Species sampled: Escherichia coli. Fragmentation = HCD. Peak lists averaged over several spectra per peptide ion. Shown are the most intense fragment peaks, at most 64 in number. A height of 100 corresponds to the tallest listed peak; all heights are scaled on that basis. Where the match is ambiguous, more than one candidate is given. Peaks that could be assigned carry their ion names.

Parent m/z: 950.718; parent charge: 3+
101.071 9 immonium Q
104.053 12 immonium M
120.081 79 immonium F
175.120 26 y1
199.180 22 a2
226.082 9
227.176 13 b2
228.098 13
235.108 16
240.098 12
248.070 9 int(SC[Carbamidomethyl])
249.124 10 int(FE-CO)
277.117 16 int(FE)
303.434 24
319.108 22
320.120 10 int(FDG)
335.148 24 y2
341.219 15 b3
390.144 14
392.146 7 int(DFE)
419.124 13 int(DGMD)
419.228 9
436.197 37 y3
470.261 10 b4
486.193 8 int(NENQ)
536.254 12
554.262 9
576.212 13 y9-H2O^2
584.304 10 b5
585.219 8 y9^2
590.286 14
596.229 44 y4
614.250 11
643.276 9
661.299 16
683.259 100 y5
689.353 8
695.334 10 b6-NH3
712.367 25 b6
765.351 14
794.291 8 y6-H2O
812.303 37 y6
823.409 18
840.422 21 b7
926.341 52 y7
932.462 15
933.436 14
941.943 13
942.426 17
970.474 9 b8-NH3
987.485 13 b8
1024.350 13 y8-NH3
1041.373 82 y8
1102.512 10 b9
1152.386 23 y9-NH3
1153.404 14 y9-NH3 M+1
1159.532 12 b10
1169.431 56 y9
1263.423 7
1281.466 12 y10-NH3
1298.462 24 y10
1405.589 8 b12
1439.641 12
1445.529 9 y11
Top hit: IINENQQFDGMDFEQDNESC[Carbamidomethyl]TC[Carbamidomethyl]R
Reliability: firm, 99%
Alternative assignments: none found
Molecular formula: C114H172N34O46S3
Calculated monoisotopic mass: 2849.1327 Da
Cleavages seen: 20 of 22
Stretches of unproven order: M11-D12